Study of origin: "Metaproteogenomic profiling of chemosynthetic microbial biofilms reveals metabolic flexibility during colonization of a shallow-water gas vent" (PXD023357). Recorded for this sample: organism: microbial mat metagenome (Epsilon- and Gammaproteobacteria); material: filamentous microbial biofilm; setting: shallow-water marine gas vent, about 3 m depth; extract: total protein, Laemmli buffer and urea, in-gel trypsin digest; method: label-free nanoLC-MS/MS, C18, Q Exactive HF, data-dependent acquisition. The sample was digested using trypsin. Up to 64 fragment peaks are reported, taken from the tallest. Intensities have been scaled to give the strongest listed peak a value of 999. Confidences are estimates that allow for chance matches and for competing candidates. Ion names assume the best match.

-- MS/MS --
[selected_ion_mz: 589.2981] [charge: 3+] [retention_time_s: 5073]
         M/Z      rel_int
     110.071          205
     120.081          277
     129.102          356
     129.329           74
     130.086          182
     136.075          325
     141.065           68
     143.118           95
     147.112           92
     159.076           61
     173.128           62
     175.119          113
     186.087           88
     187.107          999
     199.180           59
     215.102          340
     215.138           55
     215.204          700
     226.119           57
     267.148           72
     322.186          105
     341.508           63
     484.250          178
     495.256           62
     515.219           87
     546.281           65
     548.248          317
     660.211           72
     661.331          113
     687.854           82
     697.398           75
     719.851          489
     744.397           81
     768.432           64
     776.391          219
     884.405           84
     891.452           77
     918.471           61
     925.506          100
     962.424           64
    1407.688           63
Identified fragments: 187.107: a2+ | 719.851: y12++ | 215.102: b2+ | 136.075: imm. Y | 548.248: y4+ | 776.391: y13++ | 484.250: y4-CH4SO+ | 175.119: y1+ | 661.331: y5+ | 925.506: y8-CH4SO+ | 186.087: internal-GQ | 687.854: y12-CH4SO++ | 744.397: y13-CH4SO++ | 495.256: y8++ | 918.471: y7+
Suggested sequence: DVIGQYTAEKLPEM[Oxidation]R
Confidence: 99%
Molecular formula: C76H124N20O26S | Calculated monoisotopic mass: 1764.8716 Da | Mass error: +0.5 ppm | Share of listed intensity explained: 52% | Cleavages seen: 7 of 14 | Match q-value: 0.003